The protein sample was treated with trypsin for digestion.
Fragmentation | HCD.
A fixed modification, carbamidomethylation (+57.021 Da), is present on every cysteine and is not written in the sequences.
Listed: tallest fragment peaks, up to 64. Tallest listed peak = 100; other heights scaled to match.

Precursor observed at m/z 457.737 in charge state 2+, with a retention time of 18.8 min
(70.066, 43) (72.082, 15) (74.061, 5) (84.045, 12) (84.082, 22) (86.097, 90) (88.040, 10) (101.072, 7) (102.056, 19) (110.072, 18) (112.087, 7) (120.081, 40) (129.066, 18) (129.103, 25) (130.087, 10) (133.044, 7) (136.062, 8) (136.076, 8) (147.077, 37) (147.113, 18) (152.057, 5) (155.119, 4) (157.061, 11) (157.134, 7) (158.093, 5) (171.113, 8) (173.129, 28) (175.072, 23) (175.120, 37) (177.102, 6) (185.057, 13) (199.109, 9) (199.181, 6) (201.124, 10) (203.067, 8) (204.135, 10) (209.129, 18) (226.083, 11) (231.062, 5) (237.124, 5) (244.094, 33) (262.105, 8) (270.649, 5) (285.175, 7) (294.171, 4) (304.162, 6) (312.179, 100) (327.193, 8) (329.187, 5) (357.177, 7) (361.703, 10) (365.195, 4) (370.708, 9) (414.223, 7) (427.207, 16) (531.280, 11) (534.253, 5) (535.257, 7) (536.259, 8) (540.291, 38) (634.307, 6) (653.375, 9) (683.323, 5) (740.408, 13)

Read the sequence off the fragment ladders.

Charge 2+ and m/z 457.737 put the neutral mass of the precursor at 913.459 Da.

Series: y; read from: C-terminus; start: water plus a proton (19.018):
y1 175.120: +156.102 = R
y2 312.179: +137.059 = H
y3 427.207: +115.028 = D
y4 540.291: +113.084 = L/I
y5 653.375: +113.084 = L/I
y6 740.408: +87.033 = S
Gap from the last y ion to MH+: 174.06 = tentatively S + S

From the N-terminus, the b series, with one proton (1.007) as its origin:
b2 175.072: +174.065 = tentatively S + S
b3 262.105: +87.033 = S

So far the sequence reads (174.065 Da)SLLDHR, with masses in place of the unread parts. Any L could be I.

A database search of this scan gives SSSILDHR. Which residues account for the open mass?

Gap 174.065 -> SS (174.064)
Its calculated mass is 913.462 Da, and the precursor gives 913.459.

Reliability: 99%
Peak identities:
86.097  immonium L/I
88.040  immonium D
110.072  immonium H
112.087  immonium R-NH3
147.077  a2
157.061  b2-H2O
158.093  y1-NH3
173.129  internal SI-CO
175.072  b2
175.120  y1
201.124  internal SI
244.094  b3-H2O
262.105  b3
270.649  y4++
312.179  y2
327.193  y5++
357.177  b4-H2O
361.703  y6-H2O++
370.708  y6++
414.223  y7++
427.207  y3
540.291  y4
653.375  y5
740.408  y6